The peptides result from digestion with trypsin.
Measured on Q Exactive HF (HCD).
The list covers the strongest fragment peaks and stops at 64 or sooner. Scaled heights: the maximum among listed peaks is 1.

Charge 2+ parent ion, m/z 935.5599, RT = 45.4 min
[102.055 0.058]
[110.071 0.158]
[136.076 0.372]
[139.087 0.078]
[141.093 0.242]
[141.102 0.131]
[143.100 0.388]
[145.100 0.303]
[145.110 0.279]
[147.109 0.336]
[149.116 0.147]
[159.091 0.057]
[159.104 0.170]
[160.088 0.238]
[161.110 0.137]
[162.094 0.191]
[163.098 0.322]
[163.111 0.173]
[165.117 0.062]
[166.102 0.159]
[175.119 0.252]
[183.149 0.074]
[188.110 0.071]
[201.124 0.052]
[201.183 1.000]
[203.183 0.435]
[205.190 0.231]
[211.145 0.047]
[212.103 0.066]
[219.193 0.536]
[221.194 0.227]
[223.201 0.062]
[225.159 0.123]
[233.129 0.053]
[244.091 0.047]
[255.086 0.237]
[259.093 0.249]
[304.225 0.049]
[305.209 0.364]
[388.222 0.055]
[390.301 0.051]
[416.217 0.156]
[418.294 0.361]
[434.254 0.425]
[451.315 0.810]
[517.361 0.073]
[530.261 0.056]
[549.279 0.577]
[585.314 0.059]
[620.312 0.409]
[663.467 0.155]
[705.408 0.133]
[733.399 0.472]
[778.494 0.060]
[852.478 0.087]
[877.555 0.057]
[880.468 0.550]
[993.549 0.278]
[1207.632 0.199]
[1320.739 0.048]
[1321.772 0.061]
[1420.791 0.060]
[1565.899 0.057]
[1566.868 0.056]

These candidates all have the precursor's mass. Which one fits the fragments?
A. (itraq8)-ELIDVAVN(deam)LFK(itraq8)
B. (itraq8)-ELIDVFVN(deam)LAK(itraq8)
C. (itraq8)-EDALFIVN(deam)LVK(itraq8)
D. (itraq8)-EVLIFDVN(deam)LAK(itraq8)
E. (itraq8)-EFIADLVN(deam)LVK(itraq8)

(itraq8)-EDALFIVN(deam)LVK(itraq8), choice C. How many b and y ions does each candidate match? 2 for A, 2 for B, 12 for C, 2 for D and 9 for E.

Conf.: 99%
Peak annotations:
451.315 y1
549.279 b2
880.468 b5
733.399 b4
434.254 b1
620.312 b3
305.209 cleaved tag
993.549 b6
1207.632 b8
663.467 y3
705.408 a4
778.494 y4
102.055 imm E
877.555 y5
1320.739 b9